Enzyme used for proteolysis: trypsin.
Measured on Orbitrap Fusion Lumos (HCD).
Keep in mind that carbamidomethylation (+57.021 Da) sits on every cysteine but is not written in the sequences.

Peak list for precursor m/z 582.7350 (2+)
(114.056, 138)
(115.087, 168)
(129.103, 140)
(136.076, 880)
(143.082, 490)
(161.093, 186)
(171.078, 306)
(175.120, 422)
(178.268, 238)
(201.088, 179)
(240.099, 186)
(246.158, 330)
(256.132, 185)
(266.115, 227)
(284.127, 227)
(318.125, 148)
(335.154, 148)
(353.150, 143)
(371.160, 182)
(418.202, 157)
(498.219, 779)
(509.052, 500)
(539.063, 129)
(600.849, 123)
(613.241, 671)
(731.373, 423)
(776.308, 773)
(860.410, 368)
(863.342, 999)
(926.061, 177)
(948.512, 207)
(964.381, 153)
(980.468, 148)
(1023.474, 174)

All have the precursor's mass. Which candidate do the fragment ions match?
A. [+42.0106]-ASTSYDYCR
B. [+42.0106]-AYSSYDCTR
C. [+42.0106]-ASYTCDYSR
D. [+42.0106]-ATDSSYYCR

A ([+42.0106]-ASTSYDYCR). b and y ions matched: 9 for A, 2 for B, 4 for C and 4 for D.

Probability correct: 99%
Fragment assignments: 114.056 -> b1, 136.076 -> imm. Y, 175.120 -> y1, 201.088 -> b2, 284.127 -> b3-H2O, 318.125 -> y2-NH3, 335.154 -> y2, 371.160 -> b4-H2O, 498.219 -> y3, 613.241 -> y4, 776.308 -> y5, 863.342 -> y6, 964.381 -> y7